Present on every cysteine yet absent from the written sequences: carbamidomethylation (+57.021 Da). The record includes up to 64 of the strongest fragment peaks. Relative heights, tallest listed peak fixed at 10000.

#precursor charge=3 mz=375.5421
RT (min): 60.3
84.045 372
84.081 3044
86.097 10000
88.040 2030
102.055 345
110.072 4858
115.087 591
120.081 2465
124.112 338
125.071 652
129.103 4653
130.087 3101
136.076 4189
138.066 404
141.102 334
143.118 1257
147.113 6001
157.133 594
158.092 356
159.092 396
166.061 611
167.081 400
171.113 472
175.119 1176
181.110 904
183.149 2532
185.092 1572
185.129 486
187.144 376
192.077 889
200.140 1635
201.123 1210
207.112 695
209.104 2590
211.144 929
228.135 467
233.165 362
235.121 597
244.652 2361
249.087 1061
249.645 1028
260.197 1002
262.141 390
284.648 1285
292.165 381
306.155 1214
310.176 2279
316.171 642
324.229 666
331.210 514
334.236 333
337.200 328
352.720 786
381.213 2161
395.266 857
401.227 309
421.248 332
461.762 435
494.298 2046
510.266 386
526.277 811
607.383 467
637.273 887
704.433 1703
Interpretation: DPAHPILAYK, 99%
Modified residues: none; Calculated mass: 1123.6026 Da; Error: +1.7 ppm; Bond coverage: 8 of 9; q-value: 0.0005; Organism: Caenorhabditis elegans
Peak labels: {"immonium L/I": 86.10, "y1": 147.11, "immonium H": 110.07, "y1-18": 129.10, "immonium Y": 136.08, "y1-17": 130.09, "immonium K-17": 84.08, "internal-AH": 209.10, "internal-PI-28": 183.15, "y2": 310.18, "y3": 381.21, "y4": 494.30, "a1": 88.04, "y6": 704.43, "a2": 185.09, "internal-PAH": 306.16, "internal-PI": 211.14, "internal-AH-28": 181.11, "internal-PILA": 395.27, "y6^2": 352.72, "internal-PIL": 324.23, "internal-HP": 235.12, "internal-LA-28": 157.13, "internal-LA": 185.13, "y5": 607.38, "y2-18": 292.17, "y7^2": 421.25, "y9^3": 337.20}

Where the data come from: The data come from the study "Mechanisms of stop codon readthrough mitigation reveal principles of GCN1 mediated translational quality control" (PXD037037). Species in the dataset: Caenorhabditis elegans and Homo sapiens. The peptides result from digestion with trypsin. Setup: Q Exactive HF, HCD.